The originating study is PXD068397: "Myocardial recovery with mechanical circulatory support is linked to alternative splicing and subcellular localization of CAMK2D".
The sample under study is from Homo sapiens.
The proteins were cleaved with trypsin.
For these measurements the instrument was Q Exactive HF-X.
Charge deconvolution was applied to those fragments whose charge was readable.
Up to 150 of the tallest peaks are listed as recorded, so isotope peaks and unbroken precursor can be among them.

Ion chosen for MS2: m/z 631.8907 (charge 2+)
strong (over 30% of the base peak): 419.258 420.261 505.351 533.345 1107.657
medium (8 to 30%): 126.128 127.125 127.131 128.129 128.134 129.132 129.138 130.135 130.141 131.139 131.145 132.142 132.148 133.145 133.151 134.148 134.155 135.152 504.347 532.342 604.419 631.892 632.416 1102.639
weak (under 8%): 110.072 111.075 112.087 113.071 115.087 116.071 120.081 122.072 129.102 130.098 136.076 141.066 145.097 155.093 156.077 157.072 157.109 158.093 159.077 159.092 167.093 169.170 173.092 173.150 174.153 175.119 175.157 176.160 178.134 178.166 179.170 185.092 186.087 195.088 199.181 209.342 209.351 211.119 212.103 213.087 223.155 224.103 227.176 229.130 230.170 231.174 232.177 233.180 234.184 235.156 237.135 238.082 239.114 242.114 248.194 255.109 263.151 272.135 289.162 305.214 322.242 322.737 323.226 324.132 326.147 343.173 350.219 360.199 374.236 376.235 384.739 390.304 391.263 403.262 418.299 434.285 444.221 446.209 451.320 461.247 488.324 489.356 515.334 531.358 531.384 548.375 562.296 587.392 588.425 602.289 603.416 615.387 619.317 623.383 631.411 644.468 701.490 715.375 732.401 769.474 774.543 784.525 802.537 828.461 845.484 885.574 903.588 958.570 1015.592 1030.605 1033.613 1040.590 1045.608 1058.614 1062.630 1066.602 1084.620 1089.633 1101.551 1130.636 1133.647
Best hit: [+304.2071]-LLLGTTANR (strong)
Mods: a TMTpro tag on the N-terminus
Formula: C49[13C]7H100N14[15N]2O16
Calculated mass: 1261.7679 Da
Error: -0.8 ppm
Bonds covered: 8 of 8
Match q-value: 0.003
Taxon: Homo sapiens
Observed mass: 1261.767 Da
Marked peaks: Imm-R-NH3 (112.087) | reporter ion (126.128) | reporter ion (127.125) | reporter ion (127.131) | reporter ion (128.129) | reporter ion (128.134) | reporter ion (129.132) | reporter ion (129.138) | reporter ion (130.135) | reporter ion (130.141) | reporter ion (131.139) | reporter ion (131.145) | reporter ion (132.142) | reporter ion (132.148) | reporter ion (133.145) | reporter ion (133.151) | reporter ion (134.148) | reporter ion (134.155) | reporter ion (135.152) | y1-H2O+ (157.109) | y1-NH3+ (158.093) | y1+ (175.119) | y2-NH3+ (272.135) | y2+ (289.162) | tag ion (305.214) | y3-NH3+ (343.173) | y3+ (360.199) | a1+ (390.304) | b1+ (418.299) | y4-NH3+ (444.221) | y4+ (461.247) | b2+ (531.384) | y5+ (562.296) | y6-NH3+ (602.289) | y6+ (619.317) | parent-NH3++ (623.383) | parent++ (631.892) | b3+ (644.468) | b4+ (701.490) | y7-NH3+ (715.375) | y7+ (732.401) | a5+ (774.543) | b5-H2O+ (784.525) | b5+ (802.537) | y8-NH3+ (828.461) | y8+ (845.484) | b6-H2O+ (885.574) | b6+ (903.588)